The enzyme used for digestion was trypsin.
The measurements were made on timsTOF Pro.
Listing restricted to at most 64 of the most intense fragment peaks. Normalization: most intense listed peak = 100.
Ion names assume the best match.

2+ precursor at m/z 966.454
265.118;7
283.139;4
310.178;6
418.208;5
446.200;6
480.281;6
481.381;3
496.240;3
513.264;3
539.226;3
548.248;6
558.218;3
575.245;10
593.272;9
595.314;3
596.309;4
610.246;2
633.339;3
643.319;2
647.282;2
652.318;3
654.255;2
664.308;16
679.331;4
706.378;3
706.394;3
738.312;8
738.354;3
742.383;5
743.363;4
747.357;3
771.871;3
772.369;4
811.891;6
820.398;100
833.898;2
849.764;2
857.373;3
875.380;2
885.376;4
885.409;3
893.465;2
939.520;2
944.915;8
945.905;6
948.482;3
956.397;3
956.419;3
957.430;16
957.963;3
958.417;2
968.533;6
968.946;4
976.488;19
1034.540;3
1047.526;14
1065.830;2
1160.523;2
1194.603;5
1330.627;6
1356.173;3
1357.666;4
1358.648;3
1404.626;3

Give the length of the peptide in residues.
16 residues in total.

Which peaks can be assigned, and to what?
310.178: y2
480.281: y4
595.314: y5
742.383: y6
976.488: y8
1047.526: y9
1194.603: y10
1357.666: y11
679.331: y11 2+
743.363: y12 2+
771.871: y13 2+
820.398: y14 2+
575.245: b5
738.312: b6
885.376: b7
956.419: b8
811.891: y14-NH3 2+
558.218: b5-NH3
265.118: a2
283.139: internal PGQ
593.272: internal PGQYF
664.308: internal PGQYFA
772.369: y13 2+ 13C

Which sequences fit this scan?
1. YEPGQYFAPHFDGIYK, probability 99%

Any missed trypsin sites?
Zero missed sites.